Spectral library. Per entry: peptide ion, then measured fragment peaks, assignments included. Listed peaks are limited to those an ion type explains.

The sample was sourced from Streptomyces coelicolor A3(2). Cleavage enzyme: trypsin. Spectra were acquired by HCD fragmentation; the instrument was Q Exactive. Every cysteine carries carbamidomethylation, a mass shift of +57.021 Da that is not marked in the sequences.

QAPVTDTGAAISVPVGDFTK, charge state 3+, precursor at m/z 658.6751
[116.070, 17] (y2-NH3++)
[120.080, 33] (F immonium)
[129.101, 57] (y1-H2O)
[130.085, 19] (y1-NH3)
[147.112, 21] (y1)
[169.132, 64] (internal PV-CO)
[182.091, 13] (b2-H2O)
[197.127, 34] (internal PV)
[200.102, 14] (b2)
[248.159, 13] (y2)
[254.148, 21] (internal PVG)
[369.173, 45] (internal PVGD)
[382.202, 12] (y7++)
[395.226, 20] (y3)
[396.224, 7] (b4)
[413.198, 20] (internal PVTD)
[516.242, 12] (internal PVGDF)
[567.271, 30] (y5)
[666.337, 13] (y6)
[713.346, 18] (b7)
[745.380, 14] (y7-H2O)
[763.392, 100] (y7)
[770.362, 19] (b8)
[823.392, 8] (b9-H2O)
[824.383, 7] (b9-NH3)
[841.401, 19] (b9)
[949.490, 31] (y9)
Est. probability: 0.99

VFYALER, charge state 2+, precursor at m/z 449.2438
[112.086, 2] (R-NH3 immonium)
[120.080, 100] (F immonium)
[136.075, 33] (Y immonium)
[157.132, 6] (internal AL-CO)
[158.091, 5] (y1-NH3)
[175.118, 25] (y1)
[185.127, 2] (internal AL)
[207.111, 9] (internal YA-CO)
[215.137, 4] (internal LE-CO)
[219.147, 25] (a2)
[235.106, 11] (internal YA)
[243.131, 4] (internal LE)
[247.142, 6] (b2)
[283.141, 6] (internal FY-CO)
[287.133, 6] (y2-NH3)
[304.158, 2] (y2)
[311.136, 4] (internal FY)
[348.188, 3] (internal YAL)
[400.216, 3] (y3-NH3)
[417.243, 7] (y3)
[471.255, 2] (y4-NH3)
[488.280, 16] (y4)
[634.318, 1] (y5-NH3)
[651.340, 38] (y5)
[798.409, 8] (y6)
Est. probability: 0.99